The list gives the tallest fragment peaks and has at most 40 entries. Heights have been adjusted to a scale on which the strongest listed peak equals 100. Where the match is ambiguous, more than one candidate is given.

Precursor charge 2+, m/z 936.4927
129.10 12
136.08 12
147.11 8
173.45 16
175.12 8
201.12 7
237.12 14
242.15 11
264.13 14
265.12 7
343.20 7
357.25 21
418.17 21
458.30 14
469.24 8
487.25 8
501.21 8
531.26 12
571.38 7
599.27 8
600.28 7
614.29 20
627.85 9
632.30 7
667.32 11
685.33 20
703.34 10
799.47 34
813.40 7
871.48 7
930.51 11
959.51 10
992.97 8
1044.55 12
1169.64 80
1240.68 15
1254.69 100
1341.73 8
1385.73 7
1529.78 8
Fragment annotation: 147.11 -> y1+ +K, 357.25 -> y3+ +PL, 458.30 -> y4+ +T, 571.38 -> y5+ +I, 959.51 -> y9+, 1169.64 -> y11+ +PL, 1240.68 -> y12+ +A, 1341.73 -> y13+ +T, 265.12 -> b2+ +TY, 418.17 -> b3+ +H[+15.9949], 531.26 -> b4+ +L, 632.30 -> b5+ +T, 703.34 -> b6+ +A, 129.10 -> y1-H2O+, 614.29 -> b5-H2O+, 685.33 -> b6-H2O+, 237.12 -> a2+, 201.12 -> internal LS, 599.27 -> internal PLSDAD, 136.08 -> Imm-Y
Candidate sequences:
- TYH[+15.9949]LTAPLSDADITPLK - 0.90
Chemical formula: C84H134N20O28
Theoretical neutral mass: 1870.9676 Da
Error: +1.7 ppm
Share of listed intensity explained: 51%
Neutral mass: 1870.971 Da

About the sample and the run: Organisms in this study: Sulfurospirillum multivorans and Sulfurospirillum cavolei NBRC 109482. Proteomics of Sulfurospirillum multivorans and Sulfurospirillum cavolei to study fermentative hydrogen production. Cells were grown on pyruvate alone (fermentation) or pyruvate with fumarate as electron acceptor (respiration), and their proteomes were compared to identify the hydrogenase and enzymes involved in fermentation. Conditions of this sample: material: cells; extract: crude extract, short SDS gel cleanup. The peptides result from digestion with trypsin. Fragmentation: HCD; instrument: Orbitrap Fusion.